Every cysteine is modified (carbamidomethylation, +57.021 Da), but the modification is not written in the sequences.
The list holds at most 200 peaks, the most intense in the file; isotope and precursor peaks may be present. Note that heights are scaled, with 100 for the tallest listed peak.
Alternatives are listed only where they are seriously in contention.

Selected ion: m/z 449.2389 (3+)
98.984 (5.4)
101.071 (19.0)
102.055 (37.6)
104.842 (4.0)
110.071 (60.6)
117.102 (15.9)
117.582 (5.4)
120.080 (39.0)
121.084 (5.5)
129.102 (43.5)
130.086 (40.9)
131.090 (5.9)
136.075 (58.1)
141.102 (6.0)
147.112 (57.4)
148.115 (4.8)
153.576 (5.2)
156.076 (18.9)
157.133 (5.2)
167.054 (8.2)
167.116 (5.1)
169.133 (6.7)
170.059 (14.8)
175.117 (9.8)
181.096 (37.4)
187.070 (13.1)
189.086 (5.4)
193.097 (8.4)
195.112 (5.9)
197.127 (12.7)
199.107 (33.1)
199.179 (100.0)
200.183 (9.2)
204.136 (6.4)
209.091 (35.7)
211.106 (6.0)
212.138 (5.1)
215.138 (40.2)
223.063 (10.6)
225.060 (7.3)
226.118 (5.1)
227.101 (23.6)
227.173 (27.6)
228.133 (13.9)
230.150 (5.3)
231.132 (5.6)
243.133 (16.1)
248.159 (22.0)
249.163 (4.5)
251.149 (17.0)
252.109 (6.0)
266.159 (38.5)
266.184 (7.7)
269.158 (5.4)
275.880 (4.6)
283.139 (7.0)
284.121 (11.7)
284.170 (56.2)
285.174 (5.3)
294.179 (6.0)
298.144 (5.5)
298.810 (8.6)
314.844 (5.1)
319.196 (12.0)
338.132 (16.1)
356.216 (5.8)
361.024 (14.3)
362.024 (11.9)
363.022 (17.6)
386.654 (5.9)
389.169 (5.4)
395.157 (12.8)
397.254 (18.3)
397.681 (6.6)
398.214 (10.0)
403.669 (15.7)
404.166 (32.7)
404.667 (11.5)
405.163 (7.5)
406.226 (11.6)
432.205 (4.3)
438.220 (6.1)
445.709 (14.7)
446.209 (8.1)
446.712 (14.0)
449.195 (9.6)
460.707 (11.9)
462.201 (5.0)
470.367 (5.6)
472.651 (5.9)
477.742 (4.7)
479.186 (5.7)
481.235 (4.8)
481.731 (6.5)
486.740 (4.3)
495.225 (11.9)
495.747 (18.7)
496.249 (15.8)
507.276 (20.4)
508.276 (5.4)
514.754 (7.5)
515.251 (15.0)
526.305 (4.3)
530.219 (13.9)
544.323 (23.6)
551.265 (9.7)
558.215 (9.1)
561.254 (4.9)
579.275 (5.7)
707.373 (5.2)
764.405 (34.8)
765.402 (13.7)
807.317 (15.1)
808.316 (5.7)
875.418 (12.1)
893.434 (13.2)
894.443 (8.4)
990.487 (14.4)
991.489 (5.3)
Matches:
  IIEPEGYFLHK - confident
Formula: C65H96N14O17
Calculated mass: 1344.7078 Da
Intensity explained: 46%
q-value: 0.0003
Protein: Glycoside hydrolase 15-related protein (NITMOv2_4215, A0A0K2GIA9)
Residues: 365-375
Precursor neutral mass: 1344.695 Da
Residues whose order the peaks leave open: none
Peak labels: y1 at 147.112 | y2 at 284.170 | y3 at 397.254 | y4 at 544.323 | y5 at 707.373 | y6 at 764.405 | y7 at 893.434 | y8 at 990.487 | y8++ at 495.747 | b2 at 227.173 | b3 at 356.216 | y1-H2O at 129.102 | y1-NH3 at 130.086 | y2-H2O at 266.159 | y7-H2O++ at 438.220 | y9-H2O++ at 551.265 | a2 at 199.179 | internal PEG at 284.121 | internal FLH at 398.214 | Imm-E at 102.055 | Imm-H at 110.071 | Imm-F at 120.080 | Imm-Y at 136.075 | Imm-F 13C at 121.084 | y1-NH3 13C at 131.090 | y1 13C at 148.115 | a2 13C at 200.183 | y2 13C at 285.174 | y8++ 13C at 496.249 | y6 13C at 765.402 | y7 13C at 894.443 | y8 13C at 991.489

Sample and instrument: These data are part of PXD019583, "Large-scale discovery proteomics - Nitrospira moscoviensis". This sample is of Nitrospira moscoviensis origin. Sample conditions: run type: fraction series; strain: M-1; genome: NZ_CP011801.1; material: cells; medium: NOB mineral salts medium with nitrite; setting: membrane bioreactor, steady state; extract: soluble protein fraction, high pH reversed-phase fractionated; fraction: high pH fraction 5. The proteins were cleaved with trypsin. Spectra were acquired on Q Exactive.